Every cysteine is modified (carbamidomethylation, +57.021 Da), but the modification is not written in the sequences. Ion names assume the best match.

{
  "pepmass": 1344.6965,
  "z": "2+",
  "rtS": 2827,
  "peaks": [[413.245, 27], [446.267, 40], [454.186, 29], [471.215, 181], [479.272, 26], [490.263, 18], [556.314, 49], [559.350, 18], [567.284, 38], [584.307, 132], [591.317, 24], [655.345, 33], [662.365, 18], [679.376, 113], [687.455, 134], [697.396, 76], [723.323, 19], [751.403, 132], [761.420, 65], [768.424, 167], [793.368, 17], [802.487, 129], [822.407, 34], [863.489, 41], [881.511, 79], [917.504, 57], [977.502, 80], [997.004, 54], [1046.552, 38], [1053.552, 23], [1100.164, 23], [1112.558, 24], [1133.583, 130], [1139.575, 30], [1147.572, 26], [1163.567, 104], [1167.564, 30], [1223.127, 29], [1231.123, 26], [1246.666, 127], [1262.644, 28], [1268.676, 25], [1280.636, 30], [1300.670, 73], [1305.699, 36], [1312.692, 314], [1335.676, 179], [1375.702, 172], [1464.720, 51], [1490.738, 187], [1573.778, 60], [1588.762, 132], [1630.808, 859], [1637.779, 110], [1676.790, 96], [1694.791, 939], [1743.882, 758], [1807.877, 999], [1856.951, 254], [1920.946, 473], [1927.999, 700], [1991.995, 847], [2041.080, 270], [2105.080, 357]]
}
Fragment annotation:
- y4, 446.267
- y5, 559.350
- y6, 687.455
- y7, 802.487
- y8, 917.504
- y9, 1046.552
- y10, 1133.583
- y11, 1246.666
- y12, 1375.702
- y13, 1490.738
- y14, 1637.779
- y15, 1694.791
- y16, 1807.877
- y17, 1920.946
- y18, 1991.995
- y19, 2105.080
- y22++, 1231.123
- b4, 471.215
- b5, 584.307
- b6, 697.396
- b7, 768.424
- b8, 881.511
- y14-CH4SO, 1573.778
- y15-H2O, 1676.790
- y16-CH4SO, 1743.882
- y17-CH4SO, 1856.951
- y18-CH4SO, 1927.999
- y19-CH4SO, 2041.080
- b4-NH3, 454.186
- b5-NH3, 567.284
- b6-H2O, 679.376
- b7-NH3, 751.403
- b8-H2O, 863.489
- b21-H2O++, 1163.567
- p-CH4SO++, 1312.692
- p-H2O++, 1335.676
Potential peptides:
* NLQDIIAILGM(+15.99)DELSEDDKLTVAR (99%)
Modifications: oxidation on M11
Elemental formula: C114H194N30O42S
Observed mass: 2687.378 Da

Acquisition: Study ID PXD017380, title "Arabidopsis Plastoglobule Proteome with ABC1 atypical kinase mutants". The sample was sourced from Arabidopsis thaliana. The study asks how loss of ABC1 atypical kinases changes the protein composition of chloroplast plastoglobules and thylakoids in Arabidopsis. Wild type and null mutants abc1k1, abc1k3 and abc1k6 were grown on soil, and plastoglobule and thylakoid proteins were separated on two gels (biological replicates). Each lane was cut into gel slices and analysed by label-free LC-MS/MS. The protease here was trypsin. The mass spectrometer used for acquisition was Q Exactive.